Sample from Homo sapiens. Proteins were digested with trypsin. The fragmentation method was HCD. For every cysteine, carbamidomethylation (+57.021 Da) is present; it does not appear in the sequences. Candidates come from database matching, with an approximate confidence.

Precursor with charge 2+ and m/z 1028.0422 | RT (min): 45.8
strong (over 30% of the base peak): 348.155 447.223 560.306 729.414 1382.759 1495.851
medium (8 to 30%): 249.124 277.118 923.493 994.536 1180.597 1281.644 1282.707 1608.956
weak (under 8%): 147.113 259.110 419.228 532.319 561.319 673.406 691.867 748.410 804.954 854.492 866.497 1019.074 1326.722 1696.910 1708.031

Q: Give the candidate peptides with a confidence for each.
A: [Acetyl]-AYAVILTTGEAGHPSADVLK, 99%

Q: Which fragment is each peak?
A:
147.113  y1+ +K
729.414  y7+
923.493  y9+ +GH
994.536  y10+ +A
1180.597  y12+ +GE
1281.644  y13+ +T
277.118  b2+ +[Acetyl]-AY
348.155  b3+ +A
447.223  b4+ +V
560.306  b5+ +I
259.110  b2-H2O+
249.124  a2+
419.228  a4+

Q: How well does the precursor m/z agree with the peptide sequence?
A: The calculated m/z is 1028.0415, so the error is +0.7 ppm.

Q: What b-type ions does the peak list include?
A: b2, b3, b4 and b5.

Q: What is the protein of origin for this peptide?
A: Receptor-type tyrosine-protein phosphatase eta (PTPRJ, Q12913), residues 849 to 868.

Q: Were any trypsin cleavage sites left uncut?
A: None.